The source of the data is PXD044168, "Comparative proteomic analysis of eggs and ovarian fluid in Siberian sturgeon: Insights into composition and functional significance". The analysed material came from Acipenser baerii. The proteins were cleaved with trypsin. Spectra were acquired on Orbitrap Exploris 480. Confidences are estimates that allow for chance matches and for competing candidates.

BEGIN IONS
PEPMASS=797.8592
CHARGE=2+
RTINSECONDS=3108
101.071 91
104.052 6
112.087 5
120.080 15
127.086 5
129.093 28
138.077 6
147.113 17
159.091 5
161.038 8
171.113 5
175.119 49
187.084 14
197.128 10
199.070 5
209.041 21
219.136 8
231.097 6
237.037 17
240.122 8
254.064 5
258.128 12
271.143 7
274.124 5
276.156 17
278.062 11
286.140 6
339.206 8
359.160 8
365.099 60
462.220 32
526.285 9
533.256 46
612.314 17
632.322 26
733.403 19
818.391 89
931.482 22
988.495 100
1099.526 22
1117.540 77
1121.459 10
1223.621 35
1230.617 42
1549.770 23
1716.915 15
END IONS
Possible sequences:
1. SC[+45.9877]QLEGLGEVAGEEK (99%)
Mods: methylthio (MMTS) blocking on C2 | Elemental formula: C64H107N17O26S2 | Precursor error: +1.5 ppm | Matched intensity: 67% | Bonds covered: 11 of 14 | Measured neutral mass: 1593.704 Da | Order taken from the database: S1-C2, G8-E9, G12-E13
Annotation: 147.11 -> y1 +K; 276.16 -> y2 +E; 462.22 -> y4 +GE; 533.26 -> y5 +A; 632.32 -> y6 +V; 818.39 -> y8 +GE; 931.48 -> y9 +L; 988.50 -> y10 +G; 1117.54 -> y11 +E; 1230.62 -> y12 +L; 237.04 -> b2 +SC[+45.9877]; 365.10 -> b3 +Q; 1099.53 -> y11-H2O; 209.04 -> a2; 171.11 -> int. GL; 278.06 -> int. C[+45.9877]Q; 286.14 -> int. GEV; 101.07 -> Q immonium